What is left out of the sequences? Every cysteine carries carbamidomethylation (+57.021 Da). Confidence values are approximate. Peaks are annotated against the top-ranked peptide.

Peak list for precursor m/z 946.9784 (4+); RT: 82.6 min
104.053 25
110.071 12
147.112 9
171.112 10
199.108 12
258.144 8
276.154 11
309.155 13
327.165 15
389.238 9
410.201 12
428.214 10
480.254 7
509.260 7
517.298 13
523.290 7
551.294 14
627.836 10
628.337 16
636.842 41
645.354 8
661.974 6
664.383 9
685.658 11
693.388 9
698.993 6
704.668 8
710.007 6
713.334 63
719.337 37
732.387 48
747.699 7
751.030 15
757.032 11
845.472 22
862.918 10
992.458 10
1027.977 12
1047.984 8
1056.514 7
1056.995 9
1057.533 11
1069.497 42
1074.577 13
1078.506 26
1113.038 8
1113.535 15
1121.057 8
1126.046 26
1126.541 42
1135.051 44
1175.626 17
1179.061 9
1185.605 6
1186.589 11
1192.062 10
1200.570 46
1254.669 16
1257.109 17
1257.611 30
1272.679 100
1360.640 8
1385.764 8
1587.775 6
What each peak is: {"147.112": "y(1)+ +K", "276.154": "y(2)+ +E", "389.238": "y(3)+ +I", "517.298": "y(5)+ +GA", "645.354": "y(6)+ +Q", "732.387": "y(7)+ +S", "845.472": "y(8)+ +I", "1074.577": "y(10)+ +QT", "1175.626": "y(11)+ +T", "1272.679": "y(12)+ +P", "636.842": "y(12)++", "1385.764": "y(13)+ +L", "693.388": "y(13)++", "480.254": "b(4)+", "551.294": "b(5)+ +A", "664.383": "b(6)+ +I", "509.260": "b(9)++ +SEH", "1360.640": "b(12)+ +VED", "1587.775": "b(15)+ +AGV", "862.918": "b(16)++ +H", "992.458": "b(19)++ +SGD", "661.974": "b(19)+++", "1027.977": "b(20)++ +A", "685.658": "b(20)+++", "1078.506": "b(21)++ +T", "719.337": "b(21)+++", "1135.051": "b(22)++ +L", "757.032": "b(22)+++", "1200.570": "b(23)++ +M", "1257.109": "b(24)++ +L", "258.144": "y(2)-H2O+", "628.337": "y(6)-NH3+", "1254.669": "y(12)-H2O+", "627.836": "y(12)-H2O++", "1069.497": "b(21)-H2O++", "1126.046": "b(22)-H2O++", "171.112": "internal-PT-CO", "199.108": "internal-PT", "309.155": "internal-PTQ-H2O", "327.165": "internal-PTQ", "428.214": "internal-PTQT", "104.053": "immonium M", "110.071": "immonium H", "1126.541": "b(22)-H2O++ isotope", "1257.611": "b(24)++ isotope"}
Call: (+43.01)-VISHAISEHVEDAGVHSGDATLMLPTQTISQGAIEK
Reliability: very strong
Also possible: -
Calculated monoisotopic mass: 3783.8738 Da
Precursor mass error: +2.8 ppm
Matched intensity: 79%
Bonds covered: 22 of 35
Protein's organism: Homo sapiens
Observed mass: 3783.884 Da
Order not shown by the fragments: V1-H4, S7-H9, V10-D12, A13-V15, S17-D19, Q27-T28, G32-A33

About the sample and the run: Sample source (organism): Homo sapiens. Experimental condition: material: liver tissue; method: LC-MS/MS, Q Exactive HF. enzyme=trypsin. The fragmentation method was HCD.